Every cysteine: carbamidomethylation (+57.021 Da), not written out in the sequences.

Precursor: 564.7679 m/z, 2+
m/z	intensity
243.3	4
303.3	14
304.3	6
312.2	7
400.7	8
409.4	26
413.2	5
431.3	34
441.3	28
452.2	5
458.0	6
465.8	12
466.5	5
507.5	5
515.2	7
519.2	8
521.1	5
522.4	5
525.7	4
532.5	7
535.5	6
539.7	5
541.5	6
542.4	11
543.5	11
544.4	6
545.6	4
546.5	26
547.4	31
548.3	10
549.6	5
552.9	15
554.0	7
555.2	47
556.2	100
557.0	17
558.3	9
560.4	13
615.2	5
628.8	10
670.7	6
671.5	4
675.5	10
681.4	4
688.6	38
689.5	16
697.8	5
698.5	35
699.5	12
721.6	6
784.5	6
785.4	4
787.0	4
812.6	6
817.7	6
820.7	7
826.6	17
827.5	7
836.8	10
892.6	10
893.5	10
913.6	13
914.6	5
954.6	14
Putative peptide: (pyro)-QSLEQEQQR
Probability correct: 0.99
Modifications: cyclisation to pyroglutamate on the N-terminus
Monoisotopic mass: 1127.5207 Da
Precursor mass error: +0.5 ppm
Intensity explained: 52%
Cleavages seen: 7 of 8
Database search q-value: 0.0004
Ions assigned:
  556.2 precursor-H2O 2+
  688.6 y5
  698.5 b6
  431.3 y3
  441.3 b4
  409.4 y6 2+
  826.6 b7
  689.5 y5 iso1
  954.6 b8
  303.3 y2
  560.4 y4
  913.6 y7-NH3
  465.8 y7 2+
  699.5 b6 iso1
  543.5 y4-NH3
  542.4 y4-H2O
  312.2 b3
  827.5 b7 iso1
  914.6 y7-NH3 iso1
  681.4 b6-NH3

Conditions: The sample was sourced from Selaginella moellendorffii. Experimental condition: run type: fraction series; material: green tissue; extract: native protein extract, size exclusion chromatography; fraction: SEC fraction 30. Cleavage enzyme: trypsin. Data acquired on Orbitrap Fusion Lumos. Fragment m/z values are accurate only to about 0.5.